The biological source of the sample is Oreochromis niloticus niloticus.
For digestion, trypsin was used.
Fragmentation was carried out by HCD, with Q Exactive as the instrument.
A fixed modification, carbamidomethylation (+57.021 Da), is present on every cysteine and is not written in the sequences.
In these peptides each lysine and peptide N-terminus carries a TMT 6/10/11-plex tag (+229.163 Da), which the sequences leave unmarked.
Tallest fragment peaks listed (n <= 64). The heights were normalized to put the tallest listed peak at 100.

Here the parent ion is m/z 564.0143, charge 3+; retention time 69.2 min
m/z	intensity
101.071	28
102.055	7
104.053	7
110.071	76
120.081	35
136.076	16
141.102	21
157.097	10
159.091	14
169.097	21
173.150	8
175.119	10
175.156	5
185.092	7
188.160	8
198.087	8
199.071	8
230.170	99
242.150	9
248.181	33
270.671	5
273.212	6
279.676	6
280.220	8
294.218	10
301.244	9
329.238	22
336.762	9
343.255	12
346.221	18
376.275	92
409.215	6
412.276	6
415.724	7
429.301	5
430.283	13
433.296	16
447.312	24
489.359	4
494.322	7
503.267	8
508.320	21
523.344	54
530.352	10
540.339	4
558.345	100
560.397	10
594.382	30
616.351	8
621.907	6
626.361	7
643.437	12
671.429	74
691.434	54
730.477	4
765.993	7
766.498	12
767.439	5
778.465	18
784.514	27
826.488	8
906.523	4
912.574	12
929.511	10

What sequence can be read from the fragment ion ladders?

With m/z 564.0143 and charge 3+, the precursor has a neutral mass of 1689.021 Da.

y ions read from the C-terminal end; the starting point is water plus a proton (19.018):
y1 376.275: +357.257 = K(+229.16)
y2 523.344: +147.069 = F
y3 594.382: +71.038 = A
y4 691.434: +97.052 = P
y5 778.465: +87.031 = S
y6 906.523: +128.058 = Q
From the final y ion to the full peptide (MH+): 783.51 = a stretch that the mass alone does not identify

b series, N-terminal end first, starting from the mass of a proton (1.007):
b1 329.238: +328.231 = V with the terminal +229.16
b2 430.283: +101.045 = T
b3 558.345: +128.062 = Q
b4 671.429: +113.084 = L/I
b5 784.514: +113.085 = L/I
b6 912.574: +128.060 = Q

The peptide assignment is VTQILQSPAFK, for which the calculated mass is 1689.023 Da. The masses do not tell L from I, so that choice is not read from the ladders.

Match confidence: 99%
Marked peaks: [(558.345, "b3"), (230.170, "whole tag"), (376.275, "y1"), (671.429, "b4"), (523.344, "y2"), (691.434, "y4"), (120.081, "Imm-F"), (594.382, "y3"), (101.071, "Imm-Q"), (784.514, "b5"), (329.238, "b1"), (169.097, "internal-PA"), (141.102, "internal-PA-CO"), (778.465, "y5"), (346.221, "y4^2+"), (430.283, "b2"), (766.498, "b5-H2O"), (643.437, "a4"), (912.574, "b6"), (530.352, "a3"), (157.097, "internal-SP-CO"), (242.150, "internal-QI"), (301.244, "a1"), (185.092, "internal-SP"), (412.276, "b2-H2O"), (906.523, "y6"), (540.339, "b3-H2O")]